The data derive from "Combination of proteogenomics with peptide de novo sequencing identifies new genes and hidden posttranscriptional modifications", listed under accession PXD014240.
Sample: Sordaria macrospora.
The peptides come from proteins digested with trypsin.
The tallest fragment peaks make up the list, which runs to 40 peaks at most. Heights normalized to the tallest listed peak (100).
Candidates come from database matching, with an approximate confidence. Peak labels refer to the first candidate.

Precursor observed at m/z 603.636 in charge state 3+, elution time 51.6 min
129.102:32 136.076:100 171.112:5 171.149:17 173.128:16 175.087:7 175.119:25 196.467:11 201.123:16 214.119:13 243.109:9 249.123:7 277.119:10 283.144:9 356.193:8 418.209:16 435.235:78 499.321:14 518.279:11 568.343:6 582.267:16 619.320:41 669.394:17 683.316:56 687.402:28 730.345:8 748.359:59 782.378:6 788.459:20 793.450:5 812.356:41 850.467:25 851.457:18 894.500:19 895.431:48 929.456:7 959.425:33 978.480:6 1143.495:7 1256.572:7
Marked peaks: y1 +R (175.119) | y3 +PY (435.235) | y4 +M[Oxidation] (582.267) | y5 +T (683.316) | y6 +E (812.356) | y7 +F (959.425) | b5 (499.321) | b7 +ST (687.402) | b8 +Y (850.467) | y3-NH3 (418.209) | y5-CH4SO (619.320) | y6-CH4SO (748.359) | y7-CH4SO (895.431) | b6-H2O (568.343) | b7-H2O (669.394) | AV internal (171.112) | IS-CO internal (173.128) | IS internal (201.123) | FE-CO internal (249.123) | FE internal (277.119) | Imm-Y (136.076)
Potential peptides:
#1 KISAVSTYFETM[Oxidation]PYR, probability 0.99
Calculated monoisotopic mass: 1807.8815 Da | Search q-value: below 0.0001 | Protein: Serine hydroxymethyltransferase (SMACR_03713, A0A8S9A4H1) | Species: Sordaria macrospora